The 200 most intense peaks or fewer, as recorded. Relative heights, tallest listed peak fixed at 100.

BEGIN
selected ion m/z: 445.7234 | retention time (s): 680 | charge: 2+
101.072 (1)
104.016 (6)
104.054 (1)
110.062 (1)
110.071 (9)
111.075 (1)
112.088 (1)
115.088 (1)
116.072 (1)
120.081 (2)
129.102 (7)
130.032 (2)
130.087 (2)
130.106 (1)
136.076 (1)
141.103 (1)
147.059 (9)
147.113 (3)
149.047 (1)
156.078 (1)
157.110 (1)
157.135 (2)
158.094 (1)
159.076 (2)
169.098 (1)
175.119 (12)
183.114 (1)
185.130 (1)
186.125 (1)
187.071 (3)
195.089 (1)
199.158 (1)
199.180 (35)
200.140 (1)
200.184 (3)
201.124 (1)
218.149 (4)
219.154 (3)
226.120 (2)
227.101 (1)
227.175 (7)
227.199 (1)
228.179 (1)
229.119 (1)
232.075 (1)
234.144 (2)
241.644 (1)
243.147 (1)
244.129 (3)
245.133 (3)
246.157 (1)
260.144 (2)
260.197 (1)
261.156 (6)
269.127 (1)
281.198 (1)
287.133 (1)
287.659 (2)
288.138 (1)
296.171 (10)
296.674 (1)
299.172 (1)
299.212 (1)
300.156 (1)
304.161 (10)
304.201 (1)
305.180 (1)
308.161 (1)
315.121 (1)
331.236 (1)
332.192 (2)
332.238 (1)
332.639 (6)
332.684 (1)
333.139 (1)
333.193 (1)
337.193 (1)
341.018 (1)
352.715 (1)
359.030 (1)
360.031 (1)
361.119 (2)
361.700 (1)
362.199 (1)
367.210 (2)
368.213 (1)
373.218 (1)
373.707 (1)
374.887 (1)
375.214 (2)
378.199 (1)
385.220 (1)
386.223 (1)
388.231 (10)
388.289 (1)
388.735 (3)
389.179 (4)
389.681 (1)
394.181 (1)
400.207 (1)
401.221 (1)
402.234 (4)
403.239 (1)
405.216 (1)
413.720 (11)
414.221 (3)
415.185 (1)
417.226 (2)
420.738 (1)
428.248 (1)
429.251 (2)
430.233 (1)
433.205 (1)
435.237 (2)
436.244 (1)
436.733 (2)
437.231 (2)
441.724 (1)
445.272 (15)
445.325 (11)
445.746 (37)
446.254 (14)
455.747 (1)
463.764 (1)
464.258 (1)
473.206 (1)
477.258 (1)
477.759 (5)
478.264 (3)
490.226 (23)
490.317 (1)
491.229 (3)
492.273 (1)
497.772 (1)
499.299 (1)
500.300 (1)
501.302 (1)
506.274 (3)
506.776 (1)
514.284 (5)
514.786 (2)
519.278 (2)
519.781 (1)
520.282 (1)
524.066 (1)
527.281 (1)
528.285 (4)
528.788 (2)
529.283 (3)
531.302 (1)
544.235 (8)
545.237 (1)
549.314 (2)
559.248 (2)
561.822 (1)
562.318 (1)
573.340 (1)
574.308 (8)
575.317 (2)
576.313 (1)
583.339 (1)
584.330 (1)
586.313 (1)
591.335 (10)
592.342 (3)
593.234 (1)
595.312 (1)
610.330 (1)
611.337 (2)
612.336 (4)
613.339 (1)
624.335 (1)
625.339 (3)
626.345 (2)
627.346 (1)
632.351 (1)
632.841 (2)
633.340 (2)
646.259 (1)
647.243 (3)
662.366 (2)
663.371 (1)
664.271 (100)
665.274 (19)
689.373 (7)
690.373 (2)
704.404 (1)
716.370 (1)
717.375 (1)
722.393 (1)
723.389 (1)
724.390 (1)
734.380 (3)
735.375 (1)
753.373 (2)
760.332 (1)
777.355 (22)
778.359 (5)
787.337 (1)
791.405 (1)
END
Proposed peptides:
- LLC(pam)GEER (prob. 90%)
Modifications: propionamide on C3
Calculated mass: 889.4328 Da
Explained intensity: 42%
Cleavages seen: 6 of 6
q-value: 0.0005
From protein: Protein translocase subunit SecA (secA, B2UPV6)
Precursor neutral mass: 889.432 Da
Stretches of unproven order: none
Explained peaks:
175.119  y1 +R
304.161  y2 +E
433.205  y3 +E
490.226  y4 +G
664.271  y5 +C(pam)
332.639  y5^2
777.355  y6 +L
389.179  y6^2
227.175  b2 +LL
401.221  b3 +C(pam)
157.110  y1-H2O
158.094  y1-NH3
287.133  y2-NH3
646.259  y5-H2O
647.243  y5-NH3
760.332  y6-NH3
199.180  a2
159.076  int. GE-CO
187.071  int. GE
232.075  int. C(pam)G
260.144  int. LC(pam)-CO
288.138  int. LC(pam)
361.119  int. C(pam)GE
112.088  imm. R-NH3
200.184  a2 iso1
228.179  b2 iso1
333.139  y5^2 iso1
389.681  y6^2 iso1
491.229  y4 iso1
665.274  y5 iso1
778.359  y6 iso1

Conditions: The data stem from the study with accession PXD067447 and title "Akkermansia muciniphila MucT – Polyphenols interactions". Sample species: Akkermansia muciniphila ATCC BAA-835. Digested with trypsin. Instrument: Orbitrap Exploris 480 (fragmentation by HCD).